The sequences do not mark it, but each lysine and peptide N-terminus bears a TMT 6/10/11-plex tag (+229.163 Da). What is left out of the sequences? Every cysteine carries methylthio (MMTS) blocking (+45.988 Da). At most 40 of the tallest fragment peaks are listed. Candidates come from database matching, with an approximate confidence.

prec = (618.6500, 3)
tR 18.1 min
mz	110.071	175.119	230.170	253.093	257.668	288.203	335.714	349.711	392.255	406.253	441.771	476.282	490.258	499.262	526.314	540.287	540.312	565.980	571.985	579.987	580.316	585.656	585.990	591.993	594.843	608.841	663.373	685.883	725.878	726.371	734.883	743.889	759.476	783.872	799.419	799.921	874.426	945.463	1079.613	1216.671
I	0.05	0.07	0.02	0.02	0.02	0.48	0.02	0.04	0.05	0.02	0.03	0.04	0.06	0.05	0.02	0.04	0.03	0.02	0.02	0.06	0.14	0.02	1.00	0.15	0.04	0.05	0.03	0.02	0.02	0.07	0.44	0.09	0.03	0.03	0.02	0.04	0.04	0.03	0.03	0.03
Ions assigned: 175.119 is y1; 288.203 is y2; 540.287 is y4; 257.668 is b2^2; 349.711 is b4^2; 406.253 is b5^2; 441.771 is b6^2; 783.872 is b11^2; 874.426 is y7-H3PO4; 945.463 is y8-H3PO4; 476.282 is b7-H3PO4^2; 1079.613 is b8-H3PO4; 540.312 is b8-H3PO4^2; 1216.671 is b9-H3PO4; 608.841 is b9-H3PO4^2; 734.883 is b11-H3PO4^2; 585.990 is precursor-H3PO4^3; 253.093 is int. HD; 110.071 is imm. H; 230.170 is tag ion
Hits:
1. RQPSIAS[Phospho]QHHDIR | secure, 99%
Modified residues: phosphorylation on S7; Elemental formula: C72[13C]4H126N26[15N]O25P; Theoretical neutral mass: 1852.9260 Da; Error: +1.2 ppm; Share of listed intensity explained: 72%; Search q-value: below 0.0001; From protein: ATPase, Ca++ transporting, plasma membrane 1 (Atp2b1, A0A1W2P772); Protein positions: 204-216; Organism: Mus musculus; Precursor neutral mass: 1852.928 Da

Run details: The biological source of the sample is Mus musculus. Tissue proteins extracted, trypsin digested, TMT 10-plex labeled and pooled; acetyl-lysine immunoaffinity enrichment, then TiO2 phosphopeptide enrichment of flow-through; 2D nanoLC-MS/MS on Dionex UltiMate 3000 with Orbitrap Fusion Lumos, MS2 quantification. Recorded for this sample: strain: C57BL/6J; material: quadriceps muscle; extract: TiO2 phosphopeptide enrichment (acetyl-lysine flow-through); sex: female; mixed groups: young, aged, aged + Corylin, pooled reference. The protease used was trypsin. Acquisition instrument: Orbitrap Fusion Lumos.